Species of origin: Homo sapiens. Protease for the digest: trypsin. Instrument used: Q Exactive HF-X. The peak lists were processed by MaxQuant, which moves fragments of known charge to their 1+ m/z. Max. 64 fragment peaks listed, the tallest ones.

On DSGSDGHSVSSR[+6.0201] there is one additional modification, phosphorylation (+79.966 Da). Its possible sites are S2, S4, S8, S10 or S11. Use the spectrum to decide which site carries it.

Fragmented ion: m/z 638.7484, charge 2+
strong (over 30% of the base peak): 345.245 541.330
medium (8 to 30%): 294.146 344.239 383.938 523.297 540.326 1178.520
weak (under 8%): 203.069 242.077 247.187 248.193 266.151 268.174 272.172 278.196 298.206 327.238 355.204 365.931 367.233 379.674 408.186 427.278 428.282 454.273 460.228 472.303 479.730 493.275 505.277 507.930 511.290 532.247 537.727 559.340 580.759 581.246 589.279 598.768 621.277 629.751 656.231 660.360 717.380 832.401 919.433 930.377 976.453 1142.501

The modified site is S8, giving DSGSDGHS[+79.9663]VSSR[+6.0201]. There is a fit between y3 at 355.204 and y4 at 454.273 and S8, and none between y3 at 355.204 and y4 at 454.273 and S10. Putting the modification on S8 matches y2 at 268.174, y3 at 355.204 and y4 at 454.273; putting it on S11 does not. Take y7++ at 408.186, y5 at 621.277 and b7 at 656.231: this evidence fits S8 and not S4.

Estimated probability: 98%
Interpreted peaks: 203.069 (b2) | 242.077 (b3-H2O) | 268.174 (y2) | 355.204 (y3) | 379.674 (y6++) | 408.186 (y7++) | 454.273 (y4) | 460.228 (y9-H3PO4++) | 523.297 (y5-H3PO4) | 532.247 (y11-H3PO4++) | 537.727 (y10++) | 581.246 (y11++) | 621.277 (y5) | 629.751 (precursor-H2O++) | 656.231 (b7) | 660.360 (y6-H3PO4) | 717.380 (y7-H3PO4) | 832.401 (y8-H3PO4) | 919.433 (y9-H3PO4) | 930.377 (y8) | 976.453 (y10-H3PO4)